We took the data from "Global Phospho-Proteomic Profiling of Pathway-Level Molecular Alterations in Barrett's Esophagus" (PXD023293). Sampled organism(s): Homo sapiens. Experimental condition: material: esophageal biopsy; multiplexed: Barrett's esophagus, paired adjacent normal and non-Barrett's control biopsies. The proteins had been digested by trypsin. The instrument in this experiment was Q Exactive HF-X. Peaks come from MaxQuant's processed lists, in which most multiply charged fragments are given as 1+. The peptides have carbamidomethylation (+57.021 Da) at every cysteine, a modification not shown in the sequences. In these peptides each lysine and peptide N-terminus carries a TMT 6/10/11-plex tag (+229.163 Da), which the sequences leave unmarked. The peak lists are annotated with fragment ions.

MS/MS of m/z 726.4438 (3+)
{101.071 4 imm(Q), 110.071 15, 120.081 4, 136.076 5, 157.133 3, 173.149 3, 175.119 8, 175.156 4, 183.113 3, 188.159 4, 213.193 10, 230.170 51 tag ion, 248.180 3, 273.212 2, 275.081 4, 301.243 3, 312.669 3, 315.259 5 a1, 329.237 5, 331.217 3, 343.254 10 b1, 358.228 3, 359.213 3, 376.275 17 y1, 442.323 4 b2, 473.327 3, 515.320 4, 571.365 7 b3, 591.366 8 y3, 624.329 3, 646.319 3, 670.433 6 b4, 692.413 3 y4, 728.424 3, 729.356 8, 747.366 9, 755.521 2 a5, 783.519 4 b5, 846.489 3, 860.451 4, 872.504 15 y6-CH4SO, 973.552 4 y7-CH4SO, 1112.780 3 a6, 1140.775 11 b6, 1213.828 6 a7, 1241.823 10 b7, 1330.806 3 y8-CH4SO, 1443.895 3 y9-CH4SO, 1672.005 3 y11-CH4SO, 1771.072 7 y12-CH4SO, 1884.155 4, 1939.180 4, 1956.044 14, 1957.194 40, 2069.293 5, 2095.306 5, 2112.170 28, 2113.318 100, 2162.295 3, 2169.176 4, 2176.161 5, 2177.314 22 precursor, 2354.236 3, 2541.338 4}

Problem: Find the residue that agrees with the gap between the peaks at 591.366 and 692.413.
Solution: The match is threonine (T): gap 101.047, residue mass 101.048.

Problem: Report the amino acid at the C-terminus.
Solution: It is lysine (K).

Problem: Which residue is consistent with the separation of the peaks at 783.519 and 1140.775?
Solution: The spacing of 357.256 matches lysine (K) with a TMT 6/10/11-plex tag, whose residue mass is 357.258.

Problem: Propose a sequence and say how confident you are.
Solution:
1) LVEVIKTPM[+15.9949]TSQK, 99%

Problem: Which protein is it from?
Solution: Hydroxyacyl-coenzyme A dehydrogenase, mitochondrial (HADH, Q16836), residues 180 to 192.

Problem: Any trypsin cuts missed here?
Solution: 1, on the C-terminal side of K6.

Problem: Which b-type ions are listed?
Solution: b1, b2, b3, b4, b5, b6 and b7.